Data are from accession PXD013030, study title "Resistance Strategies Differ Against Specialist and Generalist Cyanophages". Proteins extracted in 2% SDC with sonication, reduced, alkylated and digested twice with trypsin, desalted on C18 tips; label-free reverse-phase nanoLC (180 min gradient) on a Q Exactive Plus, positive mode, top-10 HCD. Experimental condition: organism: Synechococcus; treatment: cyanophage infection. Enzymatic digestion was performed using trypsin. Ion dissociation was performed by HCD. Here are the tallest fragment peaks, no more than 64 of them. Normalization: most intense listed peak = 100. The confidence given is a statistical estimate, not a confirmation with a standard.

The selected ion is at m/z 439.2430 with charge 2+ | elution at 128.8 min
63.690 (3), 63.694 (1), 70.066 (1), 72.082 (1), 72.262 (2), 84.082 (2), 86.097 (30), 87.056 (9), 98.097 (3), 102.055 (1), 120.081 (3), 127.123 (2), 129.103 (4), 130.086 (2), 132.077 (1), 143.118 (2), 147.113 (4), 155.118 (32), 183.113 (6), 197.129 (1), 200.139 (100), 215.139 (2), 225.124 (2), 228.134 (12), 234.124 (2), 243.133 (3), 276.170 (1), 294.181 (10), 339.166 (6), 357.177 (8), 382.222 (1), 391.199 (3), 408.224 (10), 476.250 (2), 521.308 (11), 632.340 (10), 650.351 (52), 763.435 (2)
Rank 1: [+57.0215]-GIELNFK (80%)
Precursor neutral mass: 876.471 Da
Assignments: immonium K-NH3 84.082, immonium L/I 86.097, a1+ 87.056, immonium E 102.055, immonium F 120.081, y1-H2O+ 129.103, y1-NH3+ 130.086, y1+ 147.113, a2+ 200.139, internal IE-CO 215.139, internal IE-H2O 225.124, b2+ 228.134, internal IE 243.133, y2-H2O+ 276.170, y2+ 294.181, b3-H2O+ 339.166, b3+ 357.177, y6++ 382.222, y3-NH3+ 391.199, y3+ 408.224, y4+ 521.308, y5-H2O+ 632.340, y5+ 650.351, y6+ 763.435